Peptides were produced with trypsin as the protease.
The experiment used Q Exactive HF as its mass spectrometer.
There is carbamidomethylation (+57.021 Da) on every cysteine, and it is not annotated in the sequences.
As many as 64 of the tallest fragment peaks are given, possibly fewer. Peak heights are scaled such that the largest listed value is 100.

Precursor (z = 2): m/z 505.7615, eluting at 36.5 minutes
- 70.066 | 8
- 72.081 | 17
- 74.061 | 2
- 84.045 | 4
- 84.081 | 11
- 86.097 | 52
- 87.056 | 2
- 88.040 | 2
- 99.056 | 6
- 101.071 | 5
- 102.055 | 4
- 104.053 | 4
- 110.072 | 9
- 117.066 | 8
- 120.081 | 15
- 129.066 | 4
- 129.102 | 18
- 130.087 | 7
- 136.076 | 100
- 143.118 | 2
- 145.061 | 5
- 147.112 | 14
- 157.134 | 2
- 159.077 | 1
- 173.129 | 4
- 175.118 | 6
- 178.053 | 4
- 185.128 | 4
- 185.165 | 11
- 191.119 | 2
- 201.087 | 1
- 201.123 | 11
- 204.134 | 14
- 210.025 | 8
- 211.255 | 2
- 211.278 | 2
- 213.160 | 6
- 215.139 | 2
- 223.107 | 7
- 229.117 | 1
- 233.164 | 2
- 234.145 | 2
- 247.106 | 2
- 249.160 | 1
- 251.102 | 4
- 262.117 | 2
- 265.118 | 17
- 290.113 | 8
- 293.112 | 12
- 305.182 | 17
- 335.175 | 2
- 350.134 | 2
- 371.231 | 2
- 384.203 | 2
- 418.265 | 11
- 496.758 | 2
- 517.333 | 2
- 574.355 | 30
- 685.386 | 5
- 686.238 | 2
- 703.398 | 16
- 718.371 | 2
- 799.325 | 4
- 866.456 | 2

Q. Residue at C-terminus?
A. Lysine, i.e. K.

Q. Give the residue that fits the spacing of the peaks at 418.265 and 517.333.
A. The residue matching the gap of 99.068 is valine (V), residue mass 99.068.

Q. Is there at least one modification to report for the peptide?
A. No modifications to list.

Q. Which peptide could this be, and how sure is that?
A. GSYEGVLTGK - 99%

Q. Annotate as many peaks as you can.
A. immonium V = 72.081, immonium T = 74.061, immonium E-H2O = 84.045, immonium K-NH3 = 84.081, immonium L/I = 86.097, immonium E = 102.055, a(2) = 117.066, y(1)-H2O = 129.102, y(1)-NH3 = 130.087, immonium Y = 136.076, b(2) = 145.061, y(1) = 147.112, internal TG = 159.077, internal VL-CO = 185.165, y(2) = 204.134, internal VL = 213.160, internal LT = 215.139, internal SY-CO = 223.107, internal SY = 251.102, internal YE-CO = 265.118, b(3)-H2O = 290.113, internal YE = 293.112, y(3) = 305.182, internal YEG = 350.134, internal GVLT = 371.231, y(4) = 418.265, parent-H2O++ = 496.758, y(5) = 517.333, y(6) = 574.355, y(7)-H2O = 685.386, y(7) = 703.398, y(8) = 866.456

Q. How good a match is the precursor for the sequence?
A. The calculated m/z is 505.7613, so the error is +0.4 ppm.

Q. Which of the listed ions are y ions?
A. y1, y2, y3, y4, y5, y6, y7 and y8.

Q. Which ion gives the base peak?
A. You are looking at immonium Y at m/z 136.076, which corresponds to the immonium ion of tyrosine.